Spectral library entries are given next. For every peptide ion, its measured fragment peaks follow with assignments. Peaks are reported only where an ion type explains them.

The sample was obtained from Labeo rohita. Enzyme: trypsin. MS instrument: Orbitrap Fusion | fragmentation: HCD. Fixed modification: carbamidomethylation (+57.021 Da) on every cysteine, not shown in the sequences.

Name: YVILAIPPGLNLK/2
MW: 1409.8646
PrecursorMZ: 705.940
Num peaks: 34
129.101 2 y1-H2O+
130.085 1 y1-NH3+
136.074 8 imm Y
147.112 2 y1+
157.132 1 internal LA-CO
185.126 2 internal LA
185.164 1 internal VI-CO
199.179 3 internal IL-CO
211.143 1 internal IP
213.158 2 internal VI
227.173 6 internal IL
235.142 19 a2+
263.137 30 b2+
298.210 11 internal ILA
326.241 2 internal VIL
365.215 2 internal IPPG
369.726 3 y7++
374.237 3 y3+
376.220 16 b3+
397.278 5 internal VILA
411.294 1 internal ILAI
479.258 2 internal PPGLN
489.304 6 b4+
532.347 4 a5+
544.340 2 y5+
560.340 9 b5+
592.340 4 internal PPGLNL
641.391 7 y6+
721.424 3 y7-NH3+
738.445 100 y7+
851.528 14 y8+
922.563 11 y9+
1035.647 10 y10+
1148.728 4 y11+
Certainty: 99%

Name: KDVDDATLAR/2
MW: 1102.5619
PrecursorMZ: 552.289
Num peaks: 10
175.117 52 y1+
226.117 30 b2-H2O+
244.130 42 b2+
343.194 28 b3+
460.286 38 y4+
543.279 31 p-H2O++
646.346 36 y6+
761.372 44 y7+
860.434 82 y8+
975.467 100 y9+
Certainty: 99%

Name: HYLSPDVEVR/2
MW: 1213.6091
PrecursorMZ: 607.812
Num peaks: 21
110.070 82 imm H
136.074 14 imm Y
175.117 18 y1+
201.121 4 internal LS
273.132 65 a2+
274.185 22 y2+
301.127 72 b2+
396.200 27 b3-H2O+
414.212 9 b3+
483.229 6 b4-H2O+
501.244 5 b4+
502.295 23 y4+
598.803 10 p-H2O++
599.301 10 p-NH3++
714.374 20 y6+
783.395 4 y7-H2O+
801.405 36 y7+
896.482 4 y8-H2O+
914.488 100 y8+
941.426 4 b8+
1077.554 61 y9+
Certainty: 99%